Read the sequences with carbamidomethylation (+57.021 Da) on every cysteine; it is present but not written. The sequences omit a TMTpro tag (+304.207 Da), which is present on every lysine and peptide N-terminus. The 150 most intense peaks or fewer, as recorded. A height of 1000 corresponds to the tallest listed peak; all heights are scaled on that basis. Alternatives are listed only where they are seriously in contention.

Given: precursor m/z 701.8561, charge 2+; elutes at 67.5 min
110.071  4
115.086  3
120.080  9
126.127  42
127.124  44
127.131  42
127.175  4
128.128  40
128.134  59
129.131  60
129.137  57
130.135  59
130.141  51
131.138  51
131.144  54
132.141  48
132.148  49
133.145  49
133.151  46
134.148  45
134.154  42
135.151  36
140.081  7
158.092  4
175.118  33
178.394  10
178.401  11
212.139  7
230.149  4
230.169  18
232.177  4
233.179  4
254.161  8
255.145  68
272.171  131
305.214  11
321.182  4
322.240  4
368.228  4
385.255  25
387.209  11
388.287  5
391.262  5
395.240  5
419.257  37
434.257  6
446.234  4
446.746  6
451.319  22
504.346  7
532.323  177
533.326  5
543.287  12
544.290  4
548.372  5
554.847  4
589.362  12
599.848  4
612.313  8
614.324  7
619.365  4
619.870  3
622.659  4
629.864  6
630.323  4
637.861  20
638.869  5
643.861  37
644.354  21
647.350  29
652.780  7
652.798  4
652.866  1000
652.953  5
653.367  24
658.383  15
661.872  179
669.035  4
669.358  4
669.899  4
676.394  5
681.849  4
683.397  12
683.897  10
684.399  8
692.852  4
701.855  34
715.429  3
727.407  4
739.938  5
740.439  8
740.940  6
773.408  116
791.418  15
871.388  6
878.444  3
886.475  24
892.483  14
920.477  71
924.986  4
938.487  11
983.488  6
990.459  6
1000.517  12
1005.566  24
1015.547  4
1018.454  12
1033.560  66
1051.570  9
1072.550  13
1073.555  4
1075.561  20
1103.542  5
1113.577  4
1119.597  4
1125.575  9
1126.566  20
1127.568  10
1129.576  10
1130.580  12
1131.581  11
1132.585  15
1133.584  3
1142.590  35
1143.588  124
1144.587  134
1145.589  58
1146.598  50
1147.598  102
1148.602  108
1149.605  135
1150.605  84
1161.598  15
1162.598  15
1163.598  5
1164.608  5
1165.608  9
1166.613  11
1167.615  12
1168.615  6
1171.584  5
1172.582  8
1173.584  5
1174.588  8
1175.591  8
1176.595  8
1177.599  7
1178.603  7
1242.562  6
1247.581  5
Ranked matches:
- NIGS[Phospho]DFIPR - near certain, 99%
PTMs: phosphorylation on S4; Calculated mass: 1401.6978 Da; Matched intensity: 61%; Backbone bonds with an ion: 7 of 8; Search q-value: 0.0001; From protein: Mitogen-activated protein kinase kinase kinase 8 (MAP3K8, P41279); Location: 138-146; Residues the ladder does not order: I2-G3
Peaks accounted for: 120.080 immonium F; 126.127 reporter ion; 127.124 reporter ion; 127.131 reporter ion; 128.128 reporter ion; 128.134 reporter ion; 129.131 reporter ion; 129.137 reporter ion; 130.135 reporter ion; 130.141 reporter ion; 131.138 reporter ion; 131.144 reporter ion; 132.141 reporter ion; 132.148 reporter ion; 133.145 reporter ion; 133.151 reporter ion; 134.148 reporter ion; 134.154 reporter ion; 135.151 reporter ion; 158.092 y1-NH3; 175.118 y1; 254.161 y2-H2O; 255.145 y2-NH3; 272.171 y2; 305.214 tag ion; 368.228 y3-NH3; 385.255 y3; 391.262 a1; 419.257 b1; 504.346 a2; 532.323 y4; 533.326 y4+i; 589.362 b3; 630.323 y5-NH3; 647.350 y5; 652.866 precursor-H3PO4^2; 653.367 precursor-H3PO4^2+i; 658.383 b4-H3PO4; 692.852 precursor-H2O^2; 701.855 precursor^2; 773.408 b5-H3PO4; 871.388 b5; 886.475 y8-H3PO4; 920.477 b6-H3PO4; 990.459 a6; 1018.454 b6; 1033.560 b7-H3PO4

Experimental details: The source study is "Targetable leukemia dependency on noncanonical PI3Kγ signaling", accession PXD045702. Source organism: Homo sapiens. Urea lysis, reduction/alkylation, LysC/trypsin digestion, TMTpro-18plex labelling, Fe-NTA phosphopeptide enrichment (mini-phos), StageTip desalting; nanoLC on Accucore C18 column, Orbitrap Fusion Lumos with FAIMSpro, high-resolution MS2. Sample conditions: extract: phosphopeptide enrichment (Fe-NTA). Proteins were subjected to digestion with trypsin. Setup: Orbitrap Fusion Lumos, HCD.